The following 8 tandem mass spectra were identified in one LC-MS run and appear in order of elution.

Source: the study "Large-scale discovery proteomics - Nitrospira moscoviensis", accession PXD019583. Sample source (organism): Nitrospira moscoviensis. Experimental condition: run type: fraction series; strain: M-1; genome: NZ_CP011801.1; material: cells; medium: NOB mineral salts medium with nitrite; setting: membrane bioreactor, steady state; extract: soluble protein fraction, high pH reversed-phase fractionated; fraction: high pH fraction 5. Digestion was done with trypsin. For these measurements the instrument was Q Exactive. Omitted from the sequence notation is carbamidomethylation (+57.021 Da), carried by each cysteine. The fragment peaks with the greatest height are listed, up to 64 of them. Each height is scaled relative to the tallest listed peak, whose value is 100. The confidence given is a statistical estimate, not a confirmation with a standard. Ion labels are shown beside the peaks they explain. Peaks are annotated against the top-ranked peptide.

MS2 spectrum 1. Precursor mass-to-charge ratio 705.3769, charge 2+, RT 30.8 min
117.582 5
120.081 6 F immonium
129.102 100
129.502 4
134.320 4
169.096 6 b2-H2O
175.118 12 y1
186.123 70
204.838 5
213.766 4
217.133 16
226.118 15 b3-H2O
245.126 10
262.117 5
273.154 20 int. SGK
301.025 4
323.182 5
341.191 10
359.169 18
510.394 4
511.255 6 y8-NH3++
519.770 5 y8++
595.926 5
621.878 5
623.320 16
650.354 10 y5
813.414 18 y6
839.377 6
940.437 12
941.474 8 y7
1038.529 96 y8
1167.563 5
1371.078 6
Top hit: VSGKPQYFISQR
Probability correct: 90%

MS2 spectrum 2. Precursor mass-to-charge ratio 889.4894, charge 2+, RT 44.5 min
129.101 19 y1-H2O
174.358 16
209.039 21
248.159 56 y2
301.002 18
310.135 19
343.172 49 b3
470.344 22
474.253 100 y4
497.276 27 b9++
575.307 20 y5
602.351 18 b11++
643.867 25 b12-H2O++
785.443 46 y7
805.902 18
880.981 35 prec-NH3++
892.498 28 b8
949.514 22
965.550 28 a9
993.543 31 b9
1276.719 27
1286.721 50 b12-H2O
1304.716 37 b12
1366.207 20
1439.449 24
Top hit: RADIISVHTPLTPETK
Probability correct: 90%

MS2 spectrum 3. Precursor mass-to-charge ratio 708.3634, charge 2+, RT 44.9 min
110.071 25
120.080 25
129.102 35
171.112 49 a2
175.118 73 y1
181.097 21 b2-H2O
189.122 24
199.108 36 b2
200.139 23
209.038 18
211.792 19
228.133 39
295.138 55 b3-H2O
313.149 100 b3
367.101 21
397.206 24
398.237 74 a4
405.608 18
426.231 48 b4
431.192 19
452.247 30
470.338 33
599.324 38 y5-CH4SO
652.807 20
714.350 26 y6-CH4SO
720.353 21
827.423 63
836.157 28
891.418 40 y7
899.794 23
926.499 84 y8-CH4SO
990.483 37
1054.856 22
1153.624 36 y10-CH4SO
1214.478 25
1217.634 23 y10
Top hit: PTNIVIDNNLM(+15.99)R
Probability correct: 90%

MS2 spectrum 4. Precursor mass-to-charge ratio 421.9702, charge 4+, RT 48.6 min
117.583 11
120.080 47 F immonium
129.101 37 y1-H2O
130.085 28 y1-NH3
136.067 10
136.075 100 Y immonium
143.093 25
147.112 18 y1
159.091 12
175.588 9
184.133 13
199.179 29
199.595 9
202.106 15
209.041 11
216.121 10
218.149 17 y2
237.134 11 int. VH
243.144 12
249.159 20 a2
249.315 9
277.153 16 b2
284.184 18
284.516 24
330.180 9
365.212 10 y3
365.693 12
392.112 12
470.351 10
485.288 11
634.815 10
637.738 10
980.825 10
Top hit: YLLLVHHDEEAFAK
Probability correct: 90%

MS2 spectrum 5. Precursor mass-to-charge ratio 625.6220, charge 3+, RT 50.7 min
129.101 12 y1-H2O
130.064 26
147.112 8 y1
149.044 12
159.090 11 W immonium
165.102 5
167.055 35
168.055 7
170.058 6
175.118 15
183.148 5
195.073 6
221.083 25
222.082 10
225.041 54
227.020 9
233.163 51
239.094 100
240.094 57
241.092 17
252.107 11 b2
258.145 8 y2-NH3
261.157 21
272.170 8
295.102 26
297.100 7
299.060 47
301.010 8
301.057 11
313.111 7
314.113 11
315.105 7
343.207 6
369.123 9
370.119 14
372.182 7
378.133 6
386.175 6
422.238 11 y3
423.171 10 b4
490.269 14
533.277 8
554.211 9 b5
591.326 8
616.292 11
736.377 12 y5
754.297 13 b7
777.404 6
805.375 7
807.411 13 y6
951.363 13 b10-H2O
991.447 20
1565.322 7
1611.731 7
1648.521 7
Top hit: NHGNMAEAGSVAWQFQK
Probability correct: 90%

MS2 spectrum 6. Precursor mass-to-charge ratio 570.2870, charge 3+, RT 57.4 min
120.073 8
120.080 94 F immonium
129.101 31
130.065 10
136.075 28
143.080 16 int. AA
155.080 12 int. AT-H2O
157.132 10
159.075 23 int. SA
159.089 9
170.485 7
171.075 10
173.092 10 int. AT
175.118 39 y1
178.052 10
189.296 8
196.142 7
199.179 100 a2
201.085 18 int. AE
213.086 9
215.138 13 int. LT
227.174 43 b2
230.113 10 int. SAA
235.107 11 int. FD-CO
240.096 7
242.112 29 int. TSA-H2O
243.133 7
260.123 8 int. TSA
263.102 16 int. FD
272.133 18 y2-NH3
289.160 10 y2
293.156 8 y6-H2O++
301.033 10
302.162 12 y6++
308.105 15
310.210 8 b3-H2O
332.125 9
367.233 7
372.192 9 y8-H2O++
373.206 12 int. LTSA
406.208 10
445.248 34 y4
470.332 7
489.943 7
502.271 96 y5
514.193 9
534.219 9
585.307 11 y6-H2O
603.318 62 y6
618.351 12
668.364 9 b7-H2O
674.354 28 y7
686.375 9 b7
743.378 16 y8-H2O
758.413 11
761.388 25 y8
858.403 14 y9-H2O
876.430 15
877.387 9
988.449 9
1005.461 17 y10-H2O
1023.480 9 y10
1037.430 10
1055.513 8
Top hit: LLTSAAEFDSATGGVNR
Probability correct: 99%

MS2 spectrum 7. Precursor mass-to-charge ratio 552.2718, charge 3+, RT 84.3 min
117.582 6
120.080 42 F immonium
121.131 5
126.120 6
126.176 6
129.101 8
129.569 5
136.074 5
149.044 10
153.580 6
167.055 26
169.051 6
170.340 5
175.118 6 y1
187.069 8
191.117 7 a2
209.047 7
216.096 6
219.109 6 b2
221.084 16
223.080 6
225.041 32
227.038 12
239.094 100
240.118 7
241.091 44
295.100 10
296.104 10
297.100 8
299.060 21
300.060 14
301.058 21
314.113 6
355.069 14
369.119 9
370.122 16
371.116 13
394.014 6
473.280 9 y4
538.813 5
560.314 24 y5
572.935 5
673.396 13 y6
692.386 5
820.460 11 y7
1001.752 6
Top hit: AFGESDVEFLSQVAR
Probability correct: 90%

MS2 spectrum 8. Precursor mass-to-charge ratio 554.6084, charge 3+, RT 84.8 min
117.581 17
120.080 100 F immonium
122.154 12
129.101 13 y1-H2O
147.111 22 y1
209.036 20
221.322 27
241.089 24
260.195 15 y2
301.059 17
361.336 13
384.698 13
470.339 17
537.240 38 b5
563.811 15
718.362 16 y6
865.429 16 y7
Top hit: HVDNAFLFDIDDLK
Probability correct: 90%